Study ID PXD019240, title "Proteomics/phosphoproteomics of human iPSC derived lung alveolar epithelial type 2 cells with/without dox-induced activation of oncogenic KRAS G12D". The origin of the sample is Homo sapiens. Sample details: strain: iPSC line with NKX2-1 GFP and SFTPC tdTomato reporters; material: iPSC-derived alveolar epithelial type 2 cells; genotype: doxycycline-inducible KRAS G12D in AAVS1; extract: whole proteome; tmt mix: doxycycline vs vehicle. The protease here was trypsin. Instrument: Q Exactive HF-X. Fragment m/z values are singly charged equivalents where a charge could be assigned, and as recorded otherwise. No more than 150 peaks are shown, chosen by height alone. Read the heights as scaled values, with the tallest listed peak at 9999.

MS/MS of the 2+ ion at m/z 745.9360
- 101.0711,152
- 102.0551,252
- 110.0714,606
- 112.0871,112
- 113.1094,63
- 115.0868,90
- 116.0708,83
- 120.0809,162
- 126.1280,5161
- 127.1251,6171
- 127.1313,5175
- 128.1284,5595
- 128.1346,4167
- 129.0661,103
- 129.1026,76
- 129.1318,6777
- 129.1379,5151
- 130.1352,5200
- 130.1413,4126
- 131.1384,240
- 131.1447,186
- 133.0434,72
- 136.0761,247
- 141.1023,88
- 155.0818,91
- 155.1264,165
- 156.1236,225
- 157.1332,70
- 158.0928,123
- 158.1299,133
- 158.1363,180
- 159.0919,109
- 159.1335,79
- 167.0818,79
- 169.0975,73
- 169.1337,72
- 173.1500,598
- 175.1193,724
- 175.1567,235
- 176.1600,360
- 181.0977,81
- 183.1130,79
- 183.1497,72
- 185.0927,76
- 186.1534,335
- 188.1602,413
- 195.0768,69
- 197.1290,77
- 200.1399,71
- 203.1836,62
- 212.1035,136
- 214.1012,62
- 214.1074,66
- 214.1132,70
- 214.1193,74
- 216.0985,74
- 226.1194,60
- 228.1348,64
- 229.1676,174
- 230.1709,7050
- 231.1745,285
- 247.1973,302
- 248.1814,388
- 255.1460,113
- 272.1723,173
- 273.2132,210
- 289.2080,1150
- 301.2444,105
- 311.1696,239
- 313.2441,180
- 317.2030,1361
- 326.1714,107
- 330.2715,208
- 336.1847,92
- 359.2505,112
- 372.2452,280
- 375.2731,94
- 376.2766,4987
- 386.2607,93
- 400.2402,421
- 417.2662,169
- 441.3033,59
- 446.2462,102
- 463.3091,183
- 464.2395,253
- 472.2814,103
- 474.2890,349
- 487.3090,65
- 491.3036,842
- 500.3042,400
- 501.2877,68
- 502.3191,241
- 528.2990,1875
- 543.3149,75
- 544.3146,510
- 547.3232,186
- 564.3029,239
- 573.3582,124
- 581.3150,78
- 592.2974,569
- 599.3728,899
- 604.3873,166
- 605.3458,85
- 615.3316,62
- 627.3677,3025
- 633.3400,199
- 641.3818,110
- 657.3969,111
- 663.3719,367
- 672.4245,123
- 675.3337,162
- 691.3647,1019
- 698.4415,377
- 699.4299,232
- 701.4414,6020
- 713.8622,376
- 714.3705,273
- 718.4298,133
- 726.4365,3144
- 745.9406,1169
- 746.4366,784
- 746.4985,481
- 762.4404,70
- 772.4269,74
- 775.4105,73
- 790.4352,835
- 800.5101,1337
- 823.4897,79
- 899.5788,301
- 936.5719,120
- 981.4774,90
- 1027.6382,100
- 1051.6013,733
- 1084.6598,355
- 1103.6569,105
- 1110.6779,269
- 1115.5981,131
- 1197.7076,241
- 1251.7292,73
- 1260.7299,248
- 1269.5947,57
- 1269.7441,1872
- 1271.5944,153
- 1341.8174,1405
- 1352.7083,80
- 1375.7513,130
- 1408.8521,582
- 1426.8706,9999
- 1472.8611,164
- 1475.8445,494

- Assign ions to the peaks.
  immonium Q	101.0711
reporter ion	126.1280
reporter ion	127.1251
reporter ion	127.1313
reporter ion	128.1284
reporter ion	128.1346
reporter ion	129.1318
reporter ion	129.1379
reporter ion	130.1352
reporter ion	130.1413
reporter ion	131.1384
reporter ion	131.1447
whole tag	230.1709
whole tag 13C	231.1745
a1	289.2080
b1	317.2030
int. PLD	326.1714
y1-NH3	359.2505
y1	376.2766
b2-CH4SO	400.2402
b2	464.2395
y2	491.3036
b3-CH4SO	528.2990
a3	564.3029
b3	592.2974
y3	604.3873
b4-CH4SO	627.3677
a4	663.3719
b4	691.3647
y4	701.4414
b5-CH4SO	726.4365
parent^2+	745.9406
parent^2+ 13C	746.4366
a5	762.4404
b5-H2O	772.4269
b5	790.4352
y5	800.5101
b6-CH4SO	823.4897
y6	899.5788
b7-CH4SO	936.5719
y7	1027.6382
b8-CH4SO	1051.6013
y8-CH4SO	1110.6779
b8	1115.5981

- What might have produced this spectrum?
  [+229.1629]-SM[+15.9949]QVVPLDK[+229.1629]
Confidence in the match: 0.99